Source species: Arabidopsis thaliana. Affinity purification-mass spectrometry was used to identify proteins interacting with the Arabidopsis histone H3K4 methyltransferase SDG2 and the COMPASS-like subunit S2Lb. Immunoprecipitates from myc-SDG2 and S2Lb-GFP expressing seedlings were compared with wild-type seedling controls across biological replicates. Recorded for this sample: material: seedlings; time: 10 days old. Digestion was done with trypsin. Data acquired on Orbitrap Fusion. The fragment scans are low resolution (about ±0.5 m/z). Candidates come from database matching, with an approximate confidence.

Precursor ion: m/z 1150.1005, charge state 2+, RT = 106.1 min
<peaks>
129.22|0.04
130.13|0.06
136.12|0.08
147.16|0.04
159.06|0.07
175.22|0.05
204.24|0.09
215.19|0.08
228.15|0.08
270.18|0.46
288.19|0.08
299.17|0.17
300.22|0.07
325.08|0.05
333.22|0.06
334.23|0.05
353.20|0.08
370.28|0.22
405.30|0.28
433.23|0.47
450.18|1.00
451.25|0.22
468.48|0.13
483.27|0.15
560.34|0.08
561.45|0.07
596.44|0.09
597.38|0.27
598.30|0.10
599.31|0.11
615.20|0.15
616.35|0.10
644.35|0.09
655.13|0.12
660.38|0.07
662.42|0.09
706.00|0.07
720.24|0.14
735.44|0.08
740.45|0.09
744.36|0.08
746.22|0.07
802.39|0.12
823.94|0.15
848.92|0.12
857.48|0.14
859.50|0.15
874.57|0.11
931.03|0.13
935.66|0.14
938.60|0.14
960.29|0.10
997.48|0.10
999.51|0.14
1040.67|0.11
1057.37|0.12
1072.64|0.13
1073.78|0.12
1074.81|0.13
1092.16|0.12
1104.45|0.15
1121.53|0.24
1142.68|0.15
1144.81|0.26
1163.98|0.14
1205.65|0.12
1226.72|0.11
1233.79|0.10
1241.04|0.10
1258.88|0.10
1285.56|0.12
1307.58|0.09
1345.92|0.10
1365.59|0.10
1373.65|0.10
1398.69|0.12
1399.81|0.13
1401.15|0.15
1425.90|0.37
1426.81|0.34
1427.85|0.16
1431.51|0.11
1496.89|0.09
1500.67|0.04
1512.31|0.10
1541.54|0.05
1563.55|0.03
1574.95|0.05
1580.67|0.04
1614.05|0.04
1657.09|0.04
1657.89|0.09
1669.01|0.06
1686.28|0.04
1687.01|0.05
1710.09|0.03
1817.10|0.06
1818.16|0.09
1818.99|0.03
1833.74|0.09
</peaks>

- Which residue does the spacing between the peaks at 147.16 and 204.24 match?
  Measured gap 57.08 versus residue mass 57.02: a match to glycine (G).

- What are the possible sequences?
  LNAAIC(cam)C(cam)APALALGTWGLLEGK
Estimated confidence: 0.98

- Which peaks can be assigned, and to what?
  [(129.22, "y(1)-18"), (130.13, "y(1)-17"), (147.16, "y(1)"), (159.06, "imm(W)"), (204.24, "y(2)"), (228.15, "b(2)"), (299.17, "b(3)"), (333.22, "y(3)"), (353.20, "b(4)-17"), (370.28, "b(4)"), (483.27, "b(5)"), (599.31, "y(6)-17"), (802.39, "y(7)"), (857.48, "b(8)-17"), (874.57, "b(8)"), (1144.81, "y(11)"), (1226.72, "b(12)"), (1425.90, "y(14)"), (1426.81, "y(14)+i"), (1496.89, "y(15)"), (1657.09, "y(16)"), (1817.10, "y(17)")]

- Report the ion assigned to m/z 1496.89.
  The peak at m/z 1496.89 is y(15): the last 15 residues (APALALGTWGLLEGK), charge 1+.